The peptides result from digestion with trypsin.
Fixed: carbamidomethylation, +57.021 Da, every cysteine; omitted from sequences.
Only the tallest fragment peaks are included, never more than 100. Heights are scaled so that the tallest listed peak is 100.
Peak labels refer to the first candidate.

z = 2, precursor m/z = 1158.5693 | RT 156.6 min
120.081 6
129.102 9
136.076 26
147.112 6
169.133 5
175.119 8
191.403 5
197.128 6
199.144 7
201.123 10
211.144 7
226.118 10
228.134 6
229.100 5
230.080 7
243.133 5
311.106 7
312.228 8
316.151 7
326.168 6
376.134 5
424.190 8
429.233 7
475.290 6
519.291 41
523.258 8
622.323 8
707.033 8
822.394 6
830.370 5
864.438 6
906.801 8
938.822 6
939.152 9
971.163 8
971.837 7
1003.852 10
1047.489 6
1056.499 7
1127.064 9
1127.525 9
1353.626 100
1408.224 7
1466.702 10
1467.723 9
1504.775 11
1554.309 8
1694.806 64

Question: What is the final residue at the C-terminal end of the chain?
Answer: Arginine (R).

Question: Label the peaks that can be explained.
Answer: 175.119 [y1], 822.394 [y7], 1056.499 [y9], 1127.525 [y10], 1353.626 [y12], 1466.702 [y13], 1694.806 [y15], 199.144 [b2], 312.228 [b3], 475.290 [b4], 622.323 [b5], 211.144 [int. IP], 229.100 [int. PM], 311.106 [int. YM(+15.99)], 376.134 [int. M(+15.99)PM], 424.190 [int. LYM(+15.99)], 523.258 [int. VLYM(+15.99)], 136.076 [immonium Y]

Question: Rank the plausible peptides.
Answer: {"VVLYM(+15.99)PMIPEAAYAMLACTR": "99%"}

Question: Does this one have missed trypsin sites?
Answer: None.

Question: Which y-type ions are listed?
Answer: y1, y7, y9, y10, y12, y13 and y15.

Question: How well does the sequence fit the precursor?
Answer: +2.3 ppm, based on a calculated m/z of 1158.5666.